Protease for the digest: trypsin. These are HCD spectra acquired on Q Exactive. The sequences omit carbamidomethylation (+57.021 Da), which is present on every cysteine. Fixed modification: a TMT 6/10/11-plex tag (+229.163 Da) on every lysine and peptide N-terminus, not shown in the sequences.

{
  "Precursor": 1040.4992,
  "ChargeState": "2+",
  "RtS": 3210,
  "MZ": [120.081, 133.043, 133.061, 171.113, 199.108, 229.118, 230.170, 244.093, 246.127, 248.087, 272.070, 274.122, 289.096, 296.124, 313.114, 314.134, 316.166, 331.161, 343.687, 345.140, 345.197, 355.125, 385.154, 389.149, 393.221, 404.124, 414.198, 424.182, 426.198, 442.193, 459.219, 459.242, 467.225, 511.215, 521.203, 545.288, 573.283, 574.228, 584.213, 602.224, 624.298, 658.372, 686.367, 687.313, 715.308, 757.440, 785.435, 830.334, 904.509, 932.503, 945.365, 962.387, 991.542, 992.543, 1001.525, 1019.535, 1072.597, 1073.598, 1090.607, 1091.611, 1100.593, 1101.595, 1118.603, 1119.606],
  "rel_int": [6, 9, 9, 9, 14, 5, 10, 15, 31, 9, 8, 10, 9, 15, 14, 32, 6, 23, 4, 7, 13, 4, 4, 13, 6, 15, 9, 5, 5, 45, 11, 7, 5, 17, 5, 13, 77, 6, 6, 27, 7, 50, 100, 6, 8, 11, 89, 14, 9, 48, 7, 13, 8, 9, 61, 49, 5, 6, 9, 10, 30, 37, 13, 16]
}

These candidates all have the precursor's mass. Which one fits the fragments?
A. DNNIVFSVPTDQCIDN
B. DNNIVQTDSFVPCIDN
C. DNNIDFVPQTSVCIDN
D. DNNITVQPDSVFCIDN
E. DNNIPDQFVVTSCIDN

Candidate A, DNNIVFSVPTDQCIDN.

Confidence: 99%
Matched peaks: 120.081 = imm. F, 133.043 = imm. C(cam), 133.061 = y1, 171.113 = int PT-CO, 199.108 = int PT, 229.118 = int ID, 230.170 = tag ion, 244.093 = int DQ, 246.127 = int CI-CO, 248.087 = y2, 274.122 = int CI, 289.096 = int QC, 296.124 = int PTD-H2O, 314.134 = int PTD, 345.140 = int TDQ, 345.197 = b1, 389.149 = int CID, 404.124 = int DQC, 442.193 = int PTDQ, 459.242 = b2, 521.203 = y4, 545.288 = a3, 573.283 = b3, 602.224 = int PTDQC, 658.372 = a4, 686.367 = b4, 715.308 = int PTDQCI, 757.440 = a5, 785.435 = b5, 904.509 = a6, 932.503 = b6, 945.365 = y8-NH3, 962.387 = y8, 991.542 = a7, 992.543 = a7 M+1, 1001.525 = b7-H2O, 1019.535 = b7, 1090.607 = a8, 1091.611 = a8 M+1, 1100.593 = b8-H2O, 1101.595 = b8-H2O M+1, 1118.603 = b8, 1119.606 = b8 M+1